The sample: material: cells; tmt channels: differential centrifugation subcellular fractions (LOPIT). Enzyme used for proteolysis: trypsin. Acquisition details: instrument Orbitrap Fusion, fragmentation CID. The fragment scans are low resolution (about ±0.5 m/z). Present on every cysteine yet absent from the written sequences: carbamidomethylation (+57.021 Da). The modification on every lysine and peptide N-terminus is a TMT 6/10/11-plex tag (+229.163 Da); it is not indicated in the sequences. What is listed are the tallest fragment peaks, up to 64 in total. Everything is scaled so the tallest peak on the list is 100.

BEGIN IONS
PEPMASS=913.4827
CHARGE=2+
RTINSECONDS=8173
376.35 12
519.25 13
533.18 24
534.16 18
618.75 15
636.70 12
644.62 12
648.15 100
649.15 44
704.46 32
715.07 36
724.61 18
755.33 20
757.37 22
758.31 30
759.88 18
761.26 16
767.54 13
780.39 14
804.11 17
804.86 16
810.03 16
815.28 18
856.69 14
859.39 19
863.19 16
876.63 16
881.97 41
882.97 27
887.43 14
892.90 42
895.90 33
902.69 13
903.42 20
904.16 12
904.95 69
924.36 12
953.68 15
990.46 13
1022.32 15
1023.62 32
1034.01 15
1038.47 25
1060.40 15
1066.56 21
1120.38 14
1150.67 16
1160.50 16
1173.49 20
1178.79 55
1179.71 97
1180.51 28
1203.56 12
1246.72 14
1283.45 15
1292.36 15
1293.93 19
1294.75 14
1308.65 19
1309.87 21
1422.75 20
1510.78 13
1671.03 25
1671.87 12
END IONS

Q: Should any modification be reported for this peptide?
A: No, there is none to report.

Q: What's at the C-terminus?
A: Arginine, written R.

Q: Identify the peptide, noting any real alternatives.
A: SSEDGVVYLELMVR (confidence 99%)

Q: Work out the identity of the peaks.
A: 1178.79 y10, 1293.93 y11, 1422.75 y12, 755.33 y13++, 533.18 b3, 648.15 b4, 903.42 b7, 1066.56 b8, 1179.71 b9, 1308.65 b10, 376.35 a2, 904.95 p-H2O++, 649.15 b4 iso1, 1294.75 y11 iso1

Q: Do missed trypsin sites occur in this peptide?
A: There are none.